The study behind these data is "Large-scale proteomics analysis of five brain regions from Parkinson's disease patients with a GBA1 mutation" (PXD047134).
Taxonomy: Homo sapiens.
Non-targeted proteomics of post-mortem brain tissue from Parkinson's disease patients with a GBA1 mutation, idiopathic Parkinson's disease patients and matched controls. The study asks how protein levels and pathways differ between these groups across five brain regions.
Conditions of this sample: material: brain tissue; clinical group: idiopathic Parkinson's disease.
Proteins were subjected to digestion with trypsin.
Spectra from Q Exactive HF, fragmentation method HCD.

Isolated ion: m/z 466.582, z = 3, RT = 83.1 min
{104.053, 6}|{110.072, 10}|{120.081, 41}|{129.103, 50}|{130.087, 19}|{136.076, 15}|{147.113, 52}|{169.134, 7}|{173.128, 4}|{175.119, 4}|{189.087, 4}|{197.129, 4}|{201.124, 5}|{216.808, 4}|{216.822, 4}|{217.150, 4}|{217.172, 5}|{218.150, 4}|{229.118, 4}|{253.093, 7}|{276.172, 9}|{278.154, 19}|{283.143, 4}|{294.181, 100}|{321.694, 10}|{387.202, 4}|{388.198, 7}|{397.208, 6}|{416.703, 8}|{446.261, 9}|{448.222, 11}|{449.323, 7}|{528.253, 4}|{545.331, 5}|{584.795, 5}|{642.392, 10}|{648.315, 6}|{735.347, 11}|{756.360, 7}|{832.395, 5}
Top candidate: TKFYTDPVEAVK
Assignment confidence: 90%
Mods: none
Formula: C65H100N14O20
Protein's organism: Homo sapiens
Order not fixed by the main ion series: T1-K2, F3-D6, E9-V11
Annotated peaks: immonium F at 120.081, y1-H2O at 129.103, y1-NH3 at 130.087, immonium Y at 136.076, y1 at 147.113, y6^2 at 321.694, internal PVEA at 397.208, y4 at 446.261, y5 at 545.331, y10^2 at 584.795, b6 at 756.360